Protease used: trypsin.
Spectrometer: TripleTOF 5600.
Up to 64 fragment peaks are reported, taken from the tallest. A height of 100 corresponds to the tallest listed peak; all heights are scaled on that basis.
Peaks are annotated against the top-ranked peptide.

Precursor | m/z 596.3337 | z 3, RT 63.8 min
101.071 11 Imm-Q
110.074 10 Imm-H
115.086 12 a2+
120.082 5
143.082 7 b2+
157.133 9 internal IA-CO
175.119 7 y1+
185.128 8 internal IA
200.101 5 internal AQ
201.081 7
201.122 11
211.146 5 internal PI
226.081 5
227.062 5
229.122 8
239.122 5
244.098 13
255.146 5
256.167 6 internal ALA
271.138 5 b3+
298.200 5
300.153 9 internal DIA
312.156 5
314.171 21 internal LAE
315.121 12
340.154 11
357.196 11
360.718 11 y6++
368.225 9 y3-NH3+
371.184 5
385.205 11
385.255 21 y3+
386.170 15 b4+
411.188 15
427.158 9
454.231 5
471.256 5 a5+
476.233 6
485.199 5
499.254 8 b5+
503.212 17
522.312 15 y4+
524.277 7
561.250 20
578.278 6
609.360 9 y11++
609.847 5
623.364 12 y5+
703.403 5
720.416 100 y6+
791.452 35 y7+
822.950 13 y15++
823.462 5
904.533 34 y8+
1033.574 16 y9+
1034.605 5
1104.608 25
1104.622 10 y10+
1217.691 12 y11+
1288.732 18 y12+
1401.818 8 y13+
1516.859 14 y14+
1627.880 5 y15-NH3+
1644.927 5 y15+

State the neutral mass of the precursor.
1785.979 Da, found by subtracting 1.00728 from the m/z and multiplying the difference by 3.

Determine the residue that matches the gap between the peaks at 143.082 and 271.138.
The spacing of 128.056 matches glutamine (Q), whose residue mass is 128.059.

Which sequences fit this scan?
{"AAQDIALAELAPTHPIR": 0.99}

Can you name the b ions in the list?
b2, b3, b4 and b5.

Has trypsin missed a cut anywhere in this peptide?
It has none.

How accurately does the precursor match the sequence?
Calculation gives m/z 596.3319, hence an error of +3.1 ppm.